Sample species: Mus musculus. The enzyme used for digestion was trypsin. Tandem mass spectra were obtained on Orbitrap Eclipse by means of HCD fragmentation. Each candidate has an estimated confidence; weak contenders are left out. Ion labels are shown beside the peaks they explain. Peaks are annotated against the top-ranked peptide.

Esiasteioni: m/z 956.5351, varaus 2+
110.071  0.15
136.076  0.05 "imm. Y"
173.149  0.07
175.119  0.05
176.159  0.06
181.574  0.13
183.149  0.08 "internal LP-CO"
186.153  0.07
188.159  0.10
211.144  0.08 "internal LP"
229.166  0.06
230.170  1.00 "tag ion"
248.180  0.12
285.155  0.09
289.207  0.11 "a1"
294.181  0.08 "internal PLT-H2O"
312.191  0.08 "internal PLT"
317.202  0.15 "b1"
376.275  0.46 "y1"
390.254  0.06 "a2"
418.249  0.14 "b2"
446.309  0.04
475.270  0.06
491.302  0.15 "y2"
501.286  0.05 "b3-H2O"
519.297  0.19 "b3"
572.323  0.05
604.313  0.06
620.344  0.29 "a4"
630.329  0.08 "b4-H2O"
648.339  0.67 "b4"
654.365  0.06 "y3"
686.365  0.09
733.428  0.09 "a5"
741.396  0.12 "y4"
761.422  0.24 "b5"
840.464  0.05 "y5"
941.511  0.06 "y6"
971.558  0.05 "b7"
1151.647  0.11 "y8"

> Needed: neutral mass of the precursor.
Using (m/z − 1.00728) × 2, the mass is 1911.056 Da.

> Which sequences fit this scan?
  (tmt)-STTELPLTVSYDK(tmt) (0.99)

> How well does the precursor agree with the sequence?
The m/z calculates to 956.5376, so the error is -2.6 ppm.

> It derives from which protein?
Lipid scramblase CLPTM1L (Clptm1l, Q8BXA5), residues 232 to 244.

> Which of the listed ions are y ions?
y1, y2, y3, y4, y5, y6 and y8.

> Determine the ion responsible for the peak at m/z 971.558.
m/z 971.558 = b7; the first 7 residues (STTELPL), charge 1+.